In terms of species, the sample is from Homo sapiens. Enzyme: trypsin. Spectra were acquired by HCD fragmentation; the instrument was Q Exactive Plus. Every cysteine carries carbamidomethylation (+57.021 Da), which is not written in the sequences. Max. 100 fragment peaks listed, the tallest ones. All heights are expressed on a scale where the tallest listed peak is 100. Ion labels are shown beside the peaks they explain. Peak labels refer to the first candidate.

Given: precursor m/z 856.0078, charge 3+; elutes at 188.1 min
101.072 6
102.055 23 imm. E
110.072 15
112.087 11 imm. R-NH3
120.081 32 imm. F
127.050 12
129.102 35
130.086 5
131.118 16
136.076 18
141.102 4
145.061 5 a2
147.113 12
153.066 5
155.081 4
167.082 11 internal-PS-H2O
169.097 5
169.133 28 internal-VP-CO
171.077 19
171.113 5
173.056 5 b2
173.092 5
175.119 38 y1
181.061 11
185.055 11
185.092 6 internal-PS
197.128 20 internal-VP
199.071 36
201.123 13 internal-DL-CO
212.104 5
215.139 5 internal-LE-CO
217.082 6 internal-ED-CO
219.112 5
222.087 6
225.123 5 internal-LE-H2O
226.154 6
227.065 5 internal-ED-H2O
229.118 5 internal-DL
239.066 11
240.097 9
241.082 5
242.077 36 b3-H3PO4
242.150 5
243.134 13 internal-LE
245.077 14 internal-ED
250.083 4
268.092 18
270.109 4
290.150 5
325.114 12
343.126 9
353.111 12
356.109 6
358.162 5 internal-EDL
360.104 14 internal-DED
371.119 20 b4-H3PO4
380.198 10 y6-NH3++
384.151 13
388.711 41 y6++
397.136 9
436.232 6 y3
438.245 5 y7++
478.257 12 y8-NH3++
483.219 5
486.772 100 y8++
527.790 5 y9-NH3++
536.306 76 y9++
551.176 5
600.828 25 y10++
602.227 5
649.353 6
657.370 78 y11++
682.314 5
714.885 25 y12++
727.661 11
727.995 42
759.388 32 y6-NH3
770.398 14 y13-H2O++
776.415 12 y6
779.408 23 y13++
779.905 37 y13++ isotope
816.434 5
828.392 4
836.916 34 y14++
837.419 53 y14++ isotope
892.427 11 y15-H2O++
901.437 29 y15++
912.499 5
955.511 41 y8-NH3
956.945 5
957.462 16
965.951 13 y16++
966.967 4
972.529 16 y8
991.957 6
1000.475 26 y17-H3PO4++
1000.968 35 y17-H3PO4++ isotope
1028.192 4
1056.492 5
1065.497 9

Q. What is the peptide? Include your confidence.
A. GDS[+79.9663]ES[+79.9663]EEDEDLEVPVPSRFNR
Conf.: near certain

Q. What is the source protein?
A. cAMP-dependent protein kinase type II-alpha regulatory subunit (PRKAR2A, P13861), residues 76 to 96.